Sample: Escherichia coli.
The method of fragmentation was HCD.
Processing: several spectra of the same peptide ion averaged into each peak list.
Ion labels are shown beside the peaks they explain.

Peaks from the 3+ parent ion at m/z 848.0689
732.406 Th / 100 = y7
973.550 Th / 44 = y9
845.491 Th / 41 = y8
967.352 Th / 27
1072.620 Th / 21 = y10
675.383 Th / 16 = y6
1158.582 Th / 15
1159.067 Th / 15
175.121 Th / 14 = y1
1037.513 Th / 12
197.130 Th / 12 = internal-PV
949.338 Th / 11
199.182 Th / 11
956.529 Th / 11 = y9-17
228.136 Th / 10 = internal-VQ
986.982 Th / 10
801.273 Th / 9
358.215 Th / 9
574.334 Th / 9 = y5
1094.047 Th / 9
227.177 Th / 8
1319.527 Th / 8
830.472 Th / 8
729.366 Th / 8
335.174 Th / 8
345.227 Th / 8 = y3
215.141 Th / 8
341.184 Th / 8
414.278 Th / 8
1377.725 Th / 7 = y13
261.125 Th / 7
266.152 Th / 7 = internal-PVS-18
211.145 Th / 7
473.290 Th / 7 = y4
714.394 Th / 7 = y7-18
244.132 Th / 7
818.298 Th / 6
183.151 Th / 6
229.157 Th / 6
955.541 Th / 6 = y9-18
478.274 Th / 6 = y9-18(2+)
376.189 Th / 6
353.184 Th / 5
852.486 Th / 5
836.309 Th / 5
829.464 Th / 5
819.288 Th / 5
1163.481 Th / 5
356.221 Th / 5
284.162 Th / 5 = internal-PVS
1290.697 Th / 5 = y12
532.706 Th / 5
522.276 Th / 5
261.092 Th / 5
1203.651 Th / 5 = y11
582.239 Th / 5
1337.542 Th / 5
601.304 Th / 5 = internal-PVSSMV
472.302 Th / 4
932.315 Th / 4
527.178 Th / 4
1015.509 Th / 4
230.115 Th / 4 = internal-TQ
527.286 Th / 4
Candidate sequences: {"QYCPVCGSMPVSSMVQIGTTQGLR": 0.99}
Chemical formula: C106H176N30O34S4 | Theoretical neutral mass: 2541.1848 Da | Source protein: Protein FdhE (fdhE, P13024) | Organism: Escherichia coli | Order not shown by the fragments: Q1-V11, G22-L23